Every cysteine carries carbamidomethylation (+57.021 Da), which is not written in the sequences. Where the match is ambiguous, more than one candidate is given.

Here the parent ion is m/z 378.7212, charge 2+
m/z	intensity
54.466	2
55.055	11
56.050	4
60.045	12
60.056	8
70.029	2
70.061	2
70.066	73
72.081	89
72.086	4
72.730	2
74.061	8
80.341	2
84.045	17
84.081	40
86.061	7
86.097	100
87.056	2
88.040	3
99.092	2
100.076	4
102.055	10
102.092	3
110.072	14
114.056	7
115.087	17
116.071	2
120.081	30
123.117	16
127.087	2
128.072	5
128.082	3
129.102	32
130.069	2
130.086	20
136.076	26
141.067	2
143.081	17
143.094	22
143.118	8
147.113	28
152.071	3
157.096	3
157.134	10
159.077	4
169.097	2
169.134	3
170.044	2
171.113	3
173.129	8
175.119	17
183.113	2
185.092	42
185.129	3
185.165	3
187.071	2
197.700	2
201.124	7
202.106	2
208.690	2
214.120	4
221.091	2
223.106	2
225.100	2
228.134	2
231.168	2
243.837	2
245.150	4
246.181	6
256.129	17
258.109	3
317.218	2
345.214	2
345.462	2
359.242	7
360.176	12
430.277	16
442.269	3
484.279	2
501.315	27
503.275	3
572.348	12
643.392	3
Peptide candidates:
#1 (ac)-AAAAAALR (99%)
Mods: acetylation on the N-terminus | Formula: C32H57N11O10 | Monoisotopic mass: 755.4290 Da | Precursor error: -1.5 ppm | Intensity explained: 29% | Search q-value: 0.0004 | Neutral mass: 755.428 Da
Labelled peaks: 86.097 is immonium L/I, 185.092 is b2, 501.315 is y5, 256.129 is b3, 175.119 is y1, 430.277 is y4, 572.348 is y6, 359.242 is y3, 86.061 is a1, 114.056 is b1, 214.120 is internal-AAA, 643.392 is y7, 157.096 is a2, 228.134 is a3

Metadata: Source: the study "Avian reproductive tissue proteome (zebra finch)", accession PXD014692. The sample was sourced from Taeniopygia guttata. Sample details: run type: fraction series; extract: RIPA buffer protein extract, SDS-PAGE in-gel tryptic digest. Digestion: trypsin. How were the spectra acquired? On Q Exactive, using HCD.